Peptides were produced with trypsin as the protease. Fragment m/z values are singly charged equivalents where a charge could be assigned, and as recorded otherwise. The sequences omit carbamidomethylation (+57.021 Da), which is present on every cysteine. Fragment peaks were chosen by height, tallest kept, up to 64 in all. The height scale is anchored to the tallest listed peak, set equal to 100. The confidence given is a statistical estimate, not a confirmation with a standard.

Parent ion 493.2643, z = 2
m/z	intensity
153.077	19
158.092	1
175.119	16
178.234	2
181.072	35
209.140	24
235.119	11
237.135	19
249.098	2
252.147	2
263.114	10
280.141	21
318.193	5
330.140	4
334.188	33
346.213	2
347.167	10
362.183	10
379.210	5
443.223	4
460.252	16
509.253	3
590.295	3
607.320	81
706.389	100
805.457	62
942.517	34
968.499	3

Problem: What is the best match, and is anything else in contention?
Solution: (+43.01)-HVVFIGDR
Chance of being right: 90%

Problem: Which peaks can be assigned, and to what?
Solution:
706.389: y(6)
607.320: y(5)
805.457: y(7)
181.072: b(1)
280.141: b(2)
153.077: a(1)
175.119: y(1)
460.252: y(4)
347.167: y(3)
379.210: b(3)
443.223: y(4)-NH3
330.140: y(3)-NH3
590.295: y(5)-NH3
346.213: internal VVF
252.147: a(2)
158.092: y(1)-NH3

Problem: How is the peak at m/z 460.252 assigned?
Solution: The peak at m/z 460.252 belongs to y(4), i.e. the last 4 residues (IGDR), charge 1+.

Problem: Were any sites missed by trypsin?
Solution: Zero.

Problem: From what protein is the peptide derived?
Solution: Small ribosomal subunit protein eS7 (RpS7, Q962S0, Spodoptera frugiperda), residues 87 to 94.

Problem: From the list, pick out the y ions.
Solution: y1, y3, y4, y5, y6 and y7.